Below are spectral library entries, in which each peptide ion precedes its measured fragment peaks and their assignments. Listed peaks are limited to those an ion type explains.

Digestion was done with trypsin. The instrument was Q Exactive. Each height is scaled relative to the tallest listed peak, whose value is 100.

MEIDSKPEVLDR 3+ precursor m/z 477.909
104.0529/40 "imm(M)"
175.1183/26 "y1"
233.0948/30 "a2"
261.0897/16 "b2"
290.1458/6 "y2"
313.1860/19 "int SKP"
326.1699/5 "int PEV"
364.7000/9 "y6^2"
428.7463/5 "y7^2"
502.2980/12 "y4"
529.7733/7 "y9^2"
586.3187/9 "y10^2"
631.3383/6 "y5"
728.3916/100 "y6"
943.5193/6 "y8"
1058.5474/8 "y9"
ID confidence: 99%

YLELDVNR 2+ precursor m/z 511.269
102.0551/9 "imm(E)"
136.0754/100 "imm(Y)"
175.1188/20 "y1"
215.1381/12 "int LE-CO"
243.1331/7 "int LE"
249.1588/50 "a2"
272.1341/6 "y2-NH3"
277.1542/10 "b2"
388.2310/16 "y3"
503.2590/12 "y4"
616.3403/19 "y5"
745.3831/45 "y6"
858.4641/11 "y7"
ID confidence: 99%

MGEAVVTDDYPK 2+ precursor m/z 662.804
102.0545/14 "imm(E)"
104.0529/67 "imm(M)"
129.1019/48 "y1-H2O"
136.0753/18 "imm(Y)"
143.1177/14 "int AV-CO"
147.1121/18 "y1"
171.1125/13 "int AV"
187.0704/13 "int GE"
189.0685/40 "b2"
201.0867/35 "int EA"
226.1525/11 "y2-H2O"
244.1651/100 "y2"
258.1067/55 "int GEA"
318.1110/71 "b3"
332.1086/13 "int TDD"
389.1460/56 "b4"
407.2286/19 "y3"
431.1758/12 "int VTDD"
460.2160/13 "y8-NH3^2"
495.1694/11 "int TDDY"
522.2530/18 "y4"
637.2807/15 "y5"
738.3265/46 "y6"
837.3936/70 "y7"
936.4512/35 "y8"
1007.5045/29 "y9"
ID confidence: 90%

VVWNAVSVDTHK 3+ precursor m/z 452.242
110.0714/44 "imm(H)"
129.1021/15 "y1-H2O"
147.1124/11 "y1"
159.0913/92 "imm(W)"
171.1488/100 "a2"
199.1437/19 "b2"
239.1137/16 "int TH"
266.1609/17 "y2-H2O"
284.1708/30 "y2"
301.1292/38 "int WN"
372.1662/25 "int WNA"
385.2186/28 "b3"
471.2337/12 "int VWNA"
500.2459/24 "y4"
570.3035/14 "b5"
599.3141/12 "y5"
686.3444/71 "y6"
785.4131/23 "y7"
856.4510/23 "y8"
970.4910/17 "b9"
ID confidence: 99%